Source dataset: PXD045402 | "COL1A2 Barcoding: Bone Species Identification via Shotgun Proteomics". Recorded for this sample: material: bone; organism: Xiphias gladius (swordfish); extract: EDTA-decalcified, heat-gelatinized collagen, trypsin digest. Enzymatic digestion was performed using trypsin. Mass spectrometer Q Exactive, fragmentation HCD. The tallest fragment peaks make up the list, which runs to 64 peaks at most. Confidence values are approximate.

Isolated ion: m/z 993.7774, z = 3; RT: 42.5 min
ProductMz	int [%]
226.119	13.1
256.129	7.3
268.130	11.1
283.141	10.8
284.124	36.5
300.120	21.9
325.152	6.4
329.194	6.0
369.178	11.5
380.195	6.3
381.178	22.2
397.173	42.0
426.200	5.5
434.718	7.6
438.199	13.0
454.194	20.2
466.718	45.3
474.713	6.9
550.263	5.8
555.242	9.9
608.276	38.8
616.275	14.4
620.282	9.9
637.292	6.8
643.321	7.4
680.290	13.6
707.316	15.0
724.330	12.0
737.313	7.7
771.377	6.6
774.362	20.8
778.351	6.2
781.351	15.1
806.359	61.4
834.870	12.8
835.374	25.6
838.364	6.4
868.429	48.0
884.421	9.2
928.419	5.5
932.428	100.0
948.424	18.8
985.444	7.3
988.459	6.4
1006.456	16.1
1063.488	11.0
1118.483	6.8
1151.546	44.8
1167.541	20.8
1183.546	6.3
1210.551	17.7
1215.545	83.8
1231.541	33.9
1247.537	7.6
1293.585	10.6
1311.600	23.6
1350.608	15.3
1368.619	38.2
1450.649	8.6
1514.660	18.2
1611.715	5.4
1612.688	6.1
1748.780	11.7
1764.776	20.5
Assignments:
y3	329.194
y10	932.428
y10(2+)	466.718
y12	1118.483
y13	1215.545
y13(2+)	608.276
y16	1514.660
y17	1611.715
y17(2+)	806.359
y18(2+)	834.870
b3	268.130
b4	325.152
b7	550.263
b8	637.292
b9	724.330
b10	781.351
b12	1006.456
b13	1063.488
b14	1210.551
b15	1311.600
b16	1368.619
b20	1764.776
y10-64	868.429
y10-64(2+)	434.718
y13-64	1151.546
y17-64(2+)	774.362
b12-18	988.459
b15-18	1293.585
b16-18	1350.608
int(PQ)	226.119
int(TGP)	256.129
int(GPQ)	283.141
int(GEP)	284.124
int(P[Oxidation]GE)	300.120
int(TGPP[Oxidation])	369.178
int(PP[Oxidation]GE)	397.173
int(P[Oxidation]GEPG)	454.194
y18(2+) 13C	835.374
Call: GPP[Oxidation]GPAGSSGPQGFTGPP[Oxidation]GEPGEAGASGP[Oxidation]M[Oxidation]GPR - 0.70; else another sequence or form - 0.30